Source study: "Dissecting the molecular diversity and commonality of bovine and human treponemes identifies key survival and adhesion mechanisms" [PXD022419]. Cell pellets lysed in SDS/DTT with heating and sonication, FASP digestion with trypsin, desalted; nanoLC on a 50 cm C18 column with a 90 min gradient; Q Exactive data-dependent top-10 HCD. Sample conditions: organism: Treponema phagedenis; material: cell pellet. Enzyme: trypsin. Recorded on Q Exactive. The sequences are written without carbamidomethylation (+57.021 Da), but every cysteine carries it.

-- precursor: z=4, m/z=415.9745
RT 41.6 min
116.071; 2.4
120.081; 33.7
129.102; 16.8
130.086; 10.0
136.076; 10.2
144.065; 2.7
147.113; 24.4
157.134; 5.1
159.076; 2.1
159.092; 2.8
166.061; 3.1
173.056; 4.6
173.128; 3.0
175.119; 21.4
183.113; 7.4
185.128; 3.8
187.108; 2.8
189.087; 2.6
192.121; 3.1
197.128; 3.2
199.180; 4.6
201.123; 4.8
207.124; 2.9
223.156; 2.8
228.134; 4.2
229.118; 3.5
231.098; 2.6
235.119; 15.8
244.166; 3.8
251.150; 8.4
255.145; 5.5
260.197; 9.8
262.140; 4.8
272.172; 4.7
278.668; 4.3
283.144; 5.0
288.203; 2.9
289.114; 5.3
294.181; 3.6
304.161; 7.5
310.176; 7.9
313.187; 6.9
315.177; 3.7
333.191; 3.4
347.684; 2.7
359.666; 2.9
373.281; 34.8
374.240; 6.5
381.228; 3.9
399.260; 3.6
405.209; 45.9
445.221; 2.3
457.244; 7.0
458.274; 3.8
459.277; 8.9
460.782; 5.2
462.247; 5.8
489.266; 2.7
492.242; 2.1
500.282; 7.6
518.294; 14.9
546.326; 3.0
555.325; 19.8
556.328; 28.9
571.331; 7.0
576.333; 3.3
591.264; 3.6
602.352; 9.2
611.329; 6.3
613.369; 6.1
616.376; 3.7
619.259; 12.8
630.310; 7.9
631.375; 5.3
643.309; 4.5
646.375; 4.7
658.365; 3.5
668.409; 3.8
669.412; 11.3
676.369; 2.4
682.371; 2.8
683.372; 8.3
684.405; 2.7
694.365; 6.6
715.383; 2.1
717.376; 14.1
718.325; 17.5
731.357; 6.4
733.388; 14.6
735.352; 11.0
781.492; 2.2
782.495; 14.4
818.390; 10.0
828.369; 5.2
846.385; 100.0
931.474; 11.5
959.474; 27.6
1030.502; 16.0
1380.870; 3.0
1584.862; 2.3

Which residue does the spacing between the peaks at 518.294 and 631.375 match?
The spacing comes out at 113.081. That corresponds to leucine or isoleucine (L/I), residue mass 113.084.

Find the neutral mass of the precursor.
(m/z − 1.00728) × 4 = 1659.869 Da.

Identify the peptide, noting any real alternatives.
DTGHAHVQIALLTER (confidence 99%)

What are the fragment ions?
175.12 (y1), 304.16 (y2), 405.21 (y3), 518.29 (y4), 631.38 (y5), 619.26 (b6), 718.33 (b7), 359.67 (b7²⁺), 846.39 (b8), 959.47 (b9), 1030.50 (b10), 500.28 (y4-H2O), 613.37 (y5-H2O), 684.41 (y6-H2O), 828.37 (b8-H2O), 189.09 (a2), 591.26 (a6), 818.39 (a8), 931.47 (a9), 313.19 (int(QIA)), 399.26 (int(ALLT))
Probable second peptide in the scan: INPHLLPSVPR [z=3] - 228.13 (b2), 272.17 (y2), 458.27 (y4), 462.25 (b4), 555.33 (y5), 668.41 (y6), 781.49 (y7)